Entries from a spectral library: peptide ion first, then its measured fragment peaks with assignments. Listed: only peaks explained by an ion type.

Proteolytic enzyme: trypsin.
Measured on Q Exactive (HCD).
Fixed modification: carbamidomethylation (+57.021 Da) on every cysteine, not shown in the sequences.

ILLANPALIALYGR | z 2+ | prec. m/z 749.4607
(136.076, 77.2) Y immonium
(158.092, 15.4) y1-NH3
(175.119, 82.7) y1
(199.181, 76.2) a2
(227.175, 100.0) b2
(282.181, 20.5) int. PAL
(299.172, 30.8) int. LAN
(340.258, 18.0) b3
(579.325, 14.8) y5
(692.413, 20.3) y6
(805.491, 16.4) y7
(973.583, 86.0) y9
(1087.633, 28.8) y10
(1158.660, 23.4) y11
Probability correct: 99%